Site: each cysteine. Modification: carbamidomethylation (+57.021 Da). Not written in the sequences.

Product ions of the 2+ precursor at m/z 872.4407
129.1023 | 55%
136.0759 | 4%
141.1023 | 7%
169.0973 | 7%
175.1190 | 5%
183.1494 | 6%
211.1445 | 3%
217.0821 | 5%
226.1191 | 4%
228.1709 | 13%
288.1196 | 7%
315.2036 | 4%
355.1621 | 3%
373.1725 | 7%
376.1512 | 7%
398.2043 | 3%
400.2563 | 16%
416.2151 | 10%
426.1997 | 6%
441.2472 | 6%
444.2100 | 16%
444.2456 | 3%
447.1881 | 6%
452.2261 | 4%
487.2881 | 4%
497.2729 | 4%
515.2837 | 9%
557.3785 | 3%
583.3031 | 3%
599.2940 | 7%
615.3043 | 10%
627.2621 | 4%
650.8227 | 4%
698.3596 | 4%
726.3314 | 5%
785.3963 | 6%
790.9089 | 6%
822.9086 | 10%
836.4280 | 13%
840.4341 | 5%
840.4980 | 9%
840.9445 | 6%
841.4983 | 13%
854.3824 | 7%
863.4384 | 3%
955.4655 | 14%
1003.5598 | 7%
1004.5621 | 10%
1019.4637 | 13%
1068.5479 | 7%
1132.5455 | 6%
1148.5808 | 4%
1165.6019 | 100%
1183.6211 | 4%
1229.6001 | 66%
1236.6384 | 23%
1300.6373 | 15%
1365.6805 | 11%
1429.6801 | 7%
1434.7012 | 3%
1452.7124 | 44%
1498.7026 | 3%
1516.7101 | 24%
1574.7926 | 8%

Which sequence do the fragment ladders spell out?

In neutral form, the 2+ precursor at m/z 872.4407 has a mass of 1742.867 Da.

Reading the y ions from the C-terminus, with water plus a proton (19.018) as the start:
y1 175.1190: +156.1012 = R
y3 452.2261: +277.1071 = a gap (could be N + Y, in either order)
y4 599.2940: +147.0679 = F
y5 698.3596: +99.0656 = V
y6 785.3963: +87.0367 = S
y8 1019.4637: +234.0674 = a gap (could be M(+15.99) + S, in either order)
y9 1132.5455: +113.0818 = L/I
y10 1229.6001: +97.0546 = P
y11 1300.6373: +71.0372 = A
y12 1429.6801: +129.0428 = E
y13 1516.7101: +87.0300 = S
What remains between the final y ion and the whole peptide (MH+)? 227.16 = a gap (could be K + V, in either order)

Starting from a proton (1.007), the b series reads from the N-terminus:
b2 228.1709: +227.1636 = a gap (could be K + V, in either order)
b3 315.2036: +87.0327 = S
b4 444.2456: +129.0420 = E
b5 515.2837: +71.0381 = A

Combined: {227.1636}SEAPL{234.0674}SVF{277.1071}R. These steps give only the mass of each gap. L = Leu or Ile.

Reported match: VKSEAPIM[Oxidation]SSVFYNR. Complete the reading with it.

227.1636: VK, 227.163 by calculation
234.0674: M[Oxidation]S, 234.067 by calculation
277.1071: YN, 277.106 by calculation
The whole peptide comes to 1742.866 Da, against 1742.867 measured.

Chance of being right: 0.99
Marked peaks: Imm-Y at 136.08; y1 at 175.12; b2-17 at 211.14; b2 at 228.17; int(SEA) at 288.12; b3 at 315.20; int(KSEA) at 416.22; b4 at 444.25; y3 at 452.23; a5 at 487.29; b5-18 at 497.27; b5 at 515.28; y10-64^2 at 583.30; y4 at 599.29; y10^2 at 615.30; y11^2 at 650.82; y5 at 698.36; y6 at 785.40; y14-64^2 at 790.91; y14^2 at 822.91; parent-64^2 at 840.43; parent-64^2 iso1 at 840.94; parent-18^2 at 863.44; y8-64 at 955.47; y8 at 1019.46; y9-64 at 1068.55; y9 at 1132.55; y10-64 at 1165.60; y10 at 1229.60; y11-64 at 1236.64; y11 at 1300.64; y12-64 at 1365.68; y12 at 1429.68; y13-64 at 1452.71; y13-18 at 1498.70; y13 at 1516.71